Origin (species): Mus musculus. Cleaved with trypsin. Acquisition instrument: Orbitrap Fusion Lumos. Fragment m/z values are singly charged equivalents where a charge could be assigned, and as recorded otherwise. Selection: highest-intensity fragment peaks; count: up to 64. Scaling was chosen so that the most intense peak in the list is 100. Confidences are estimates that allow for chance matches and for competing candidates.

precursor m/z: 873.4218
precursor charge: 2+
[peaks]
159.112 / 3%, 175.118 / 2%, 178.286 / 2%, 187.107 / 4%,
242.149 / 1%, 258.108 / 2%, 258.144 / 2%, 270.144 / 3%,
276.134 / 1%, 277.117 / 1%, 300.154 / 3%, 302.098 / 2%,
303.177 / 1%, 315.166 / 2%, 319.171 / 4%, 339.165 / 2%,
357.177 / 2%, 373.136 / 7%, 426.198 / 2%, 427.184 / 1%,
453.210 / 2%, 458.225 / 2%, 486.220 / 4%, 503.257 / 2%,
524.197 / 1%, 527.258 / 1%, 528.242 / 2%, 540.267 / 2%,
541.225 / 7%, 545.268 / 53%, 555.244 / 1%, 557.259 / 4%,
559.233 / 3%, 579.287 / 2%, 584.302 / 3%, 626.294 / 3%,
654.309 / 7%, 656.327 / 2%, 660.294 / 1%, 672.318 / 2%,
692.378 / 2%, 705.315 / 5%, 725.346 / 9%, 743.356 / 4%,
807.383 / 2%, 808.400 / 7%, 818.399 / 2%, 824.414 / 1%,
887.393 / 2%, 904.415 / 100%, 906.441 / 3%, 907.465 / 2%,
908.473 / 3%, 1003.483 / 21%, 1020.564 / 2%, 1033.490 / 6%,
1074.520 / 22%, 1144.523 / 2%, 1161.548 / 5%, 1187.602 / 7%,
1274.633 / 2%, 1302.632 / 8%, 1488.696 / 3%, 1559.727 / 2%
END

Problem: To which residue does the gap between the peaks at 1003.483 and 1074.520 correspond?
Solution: The two peaks differ by 71.037; this matches alanine (A), residue mass 71.037.

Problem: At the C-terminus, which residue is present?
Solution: R, arginine.

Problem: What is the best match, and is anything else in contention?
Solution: SVAGEDLAVPFDPEGSR (99%)

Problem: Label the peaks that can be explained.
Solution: a2 = 159.112 | y1 = 175.118 | b2 = 187.107 | int(AGE) = 258.108 | b3 = 258.144 | int(DLA) = 300.154 | int(GED) = 302.098 | b4 = 315.166 | y3 = 319.171 | int(VAGE) = 357.177 | int(AGED) = 373.136 | b5-H2O = 426.198 | y5-H2O = 527.258 | y5-NH3 = 528.242 | b6-H2O = 541.225 | y5 = 545.268 | b6 = 559.233 | b7-H2O = 654.309 | y6 = 660.294 | b7 = 672.318 | b8-H2O = 725.346 | b8 = 743.356 | b9-H2O = 824.414 | y8-NH3 = 887.393 | y8 = 904.415 | y9 = 1003.483 | y10 = 1074.520 | y11 = 1187.602 | y12 = 1302.632 | y14 = 1488.696 | y15 = 1559.727

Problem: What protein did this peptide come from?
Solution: Predicted gene 8334 (Gm8334, A0ABA7IXC4), residues 10 to 26 (not unique: other genes encoding it, 9).

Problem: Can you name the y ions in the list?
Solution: y1, y3, y5, y6, y8, y9, y10, y11, y12, y14 and y15.

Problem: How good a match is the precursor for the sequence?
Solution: The mass error is +1.3 ppm, as the calculated m/z is 873.4207.